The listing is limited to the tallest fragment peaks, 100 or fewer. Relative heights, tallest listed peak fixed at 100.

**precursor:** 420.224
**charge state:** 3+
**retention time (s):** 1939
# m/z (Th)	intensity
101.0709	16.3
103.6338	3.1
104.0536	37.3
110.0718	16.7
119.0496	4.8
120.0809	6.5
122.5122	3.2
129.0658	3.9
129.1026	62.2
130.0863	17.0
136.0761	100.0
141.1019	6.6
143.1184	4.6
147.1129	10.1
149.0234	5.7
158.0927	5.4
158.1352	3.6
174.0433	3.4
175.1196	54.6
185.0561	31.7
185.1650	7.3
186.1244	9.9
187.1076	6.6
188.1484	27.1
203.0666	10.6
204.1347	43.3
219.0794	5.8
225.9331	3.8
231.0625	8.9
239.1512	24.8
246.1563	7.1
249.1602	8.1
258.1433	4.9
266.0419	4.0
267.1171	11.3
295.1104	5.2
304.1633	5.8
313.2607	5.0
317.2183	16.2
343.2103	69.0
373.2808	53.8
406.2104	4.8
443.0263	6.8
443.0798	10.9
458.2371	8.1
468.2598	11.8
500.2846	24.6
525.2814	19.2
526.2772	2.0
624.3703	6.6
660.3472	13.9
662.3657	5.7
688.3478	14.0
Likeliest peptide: VRPDGYLDPAR, 99%
Modified residues: none
Share of listed intensity explained: 39%
Backbone bonds with an ion: 7 of 10
Protein match: S-methyl-5-thioribose kinase (mtnK, A0A0B7GTS0)
Observed mass: 1257.650 Da
Residues the ladder does not order: V1-D4
Peak annotations: 136.0761 = immonium Y | 343.2103 = y3 | 175.1196 = y1 | 239.1512 = b2-NH3 | 525.2814 = b5 | 688.3478 = b6 | 660.3472 = a6 | 468.2598 = b4 | 458.2371 = y4 | 246.1563 = y2 | 120.0809 = b2-NH3^2 | 158.0927 = y1-NH3

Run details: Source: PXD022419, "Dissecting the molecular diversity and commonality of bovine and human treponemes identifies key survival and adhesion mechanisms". The sample: material: cell pellet. Digestion enzyme: trypsin. These spectra were measured on Q Exactive.